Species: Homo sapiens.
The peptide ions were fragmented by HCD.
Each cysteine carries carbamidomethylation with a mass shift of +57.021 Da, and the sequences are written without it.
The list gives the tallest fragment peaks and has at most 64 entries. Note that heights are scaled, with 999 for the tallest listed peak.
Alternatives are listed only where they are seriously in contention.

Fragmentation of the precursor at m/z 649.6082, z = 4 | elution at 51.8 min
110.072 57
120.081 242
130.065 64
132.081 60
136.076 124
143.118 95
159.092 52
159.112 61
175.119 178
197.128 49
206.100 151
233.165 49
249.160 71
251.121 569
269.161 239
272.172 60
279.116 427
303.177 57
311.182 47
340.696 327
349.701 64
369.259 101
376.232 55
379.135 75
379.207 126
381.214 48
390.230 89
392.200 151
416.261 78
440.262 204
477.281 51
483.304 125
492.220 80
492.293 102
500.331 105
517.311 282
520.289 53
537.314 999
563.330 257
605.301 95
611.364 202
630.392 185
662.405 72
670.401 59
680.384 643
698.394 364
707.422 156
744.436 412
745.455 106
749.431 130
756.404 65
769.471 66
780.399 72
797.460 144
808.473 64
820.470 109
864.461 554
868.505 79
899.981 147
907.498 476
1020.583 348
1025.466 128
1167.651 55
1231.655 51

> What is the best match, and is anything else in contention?
RIVGGQSVAPGRWPWQASVALGFR, probability 0.99

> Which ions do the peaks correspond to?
[(120.081, "immonium F"), (159.092, "immonium W"), (175.119, "y1"), (311.182, "int(PGR)"), (340.696, "b7-H2O++"), (349.701, "b7++"), (369.259, "b3"), (379.207, "y3"), (390.230, "b8-H2O++"), (483.304, "b5"), (492.293, "y4"), (563.330, "y5"), (611.364, "b6"), (662.405, "y6"), (670.401, "a7"), (680.384, "b7-H2O"), (698.394, "b7"), (749.431, "y7"), (769.471, "a8"), (780.399, "int(PGRWPW)"), (797.460, "b8"), (820.470, "y8"), (864.461, "y15++"), (868.505, "b9"), (899.981, "y16++"), (1231.655, "y11")]

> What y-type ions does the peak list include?
y1, y3, y4, y5, y6, y7, y8, y11, y15 and y16.

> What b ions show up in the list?
b3, b5, b6, b7, b8 and b9.

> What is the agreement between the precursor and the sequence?
Compared with the calculated m/z (649.6068), the error amounts to +2.1 ppm.